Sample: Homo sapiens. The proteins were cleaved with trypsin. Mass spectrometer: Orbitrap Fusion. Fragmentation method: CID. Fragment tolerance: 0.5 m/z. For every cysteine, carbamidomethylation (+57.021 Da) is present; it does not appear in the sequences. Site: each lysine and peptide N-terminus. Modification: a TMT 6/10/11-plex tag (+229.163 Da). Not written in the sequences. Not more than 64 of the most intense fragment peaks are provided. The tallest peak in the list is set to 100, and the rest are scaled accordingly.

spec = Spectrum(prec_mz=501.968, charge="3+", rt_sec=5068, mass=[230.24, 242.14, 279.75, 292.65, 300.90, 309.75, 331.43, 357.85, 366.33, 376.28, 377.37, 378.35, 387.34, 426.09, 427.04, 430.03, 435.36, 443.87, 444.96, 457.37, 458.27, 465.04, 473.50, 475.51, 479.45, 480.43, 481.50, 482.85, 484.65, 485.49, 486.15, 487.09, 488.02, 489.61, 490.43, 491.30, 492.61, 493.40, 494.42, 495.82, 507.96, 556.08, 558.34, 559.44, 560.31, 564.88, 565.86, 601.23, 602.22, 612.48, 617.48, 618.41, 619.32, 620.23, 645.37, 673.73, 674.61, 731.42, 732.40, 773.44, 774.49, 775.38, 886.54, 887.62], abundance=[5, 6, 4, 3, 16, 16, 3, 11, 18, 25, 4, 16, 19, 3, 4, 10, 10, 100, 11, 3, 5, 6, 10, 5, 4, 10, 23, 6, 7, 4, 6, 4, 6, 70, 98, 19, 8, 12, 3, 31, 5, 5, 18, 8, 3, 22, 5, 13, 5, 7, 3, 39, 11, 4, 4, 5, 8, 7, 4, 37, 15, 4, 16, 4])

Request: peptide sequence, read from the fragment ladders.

A neutral mass of 1502.882 Da follows from the precursor at m/z 501.968 with charge 3+.

y ladder as read from the C-terminus, with water plus a proton (19.018) as the base:
y1 376.28: +357.26 = K(+229.16)
y2 490.43: +114.15 = N
y3 618.41: +127.98 = Q
y4 731.42: +113.01 = L/I
Subtracting the last y ion from MH+: 772.47 = a gap, perhaps K(+229.16) + W, after taking off the terminal +229.16

Reading from the N-terminal end, the b series starts at a proton (1.007):
b? 558.34: +557.33 = a stretch of undetermined residues
b? 645.37: +87.03 = S
b? 773.44: +128.07 = Q
b? 886.54: +113.10 = L/I
Last b ion to MH+ minus water: 599.34 = a stretch of undetermined residues

Partial sequence: <557.33>SQLQNK. Each L may be isoleucine.

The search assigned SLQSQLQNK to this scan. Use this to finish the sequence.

[+229.1629]-SLQ weighs 557.338, for the gap of 557.33.
Total: 1502.882 Da calculated, 1502.882 Da from the precursor.

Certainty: 0.99
Labelled peaks: 309.75 y3++; 366.33 y4++; 376.28 y1; 377.37 y1 13C; 378.35 b5-H2O++; 387.34 b5++; 443.87 b6++; 490.43 y2; 491.30 y2 13C; 507.96 b7++; 558.34 b3; 559.44 b3 13C; 564.88 b8++; 618.41 y3; 619.32 y3 13C; 645.37 b4; 731.42 y4; 732.40 y4 13C; 773.44 b5; 774.49 b5 13C; 886.54 b6; 887.62 b6 13C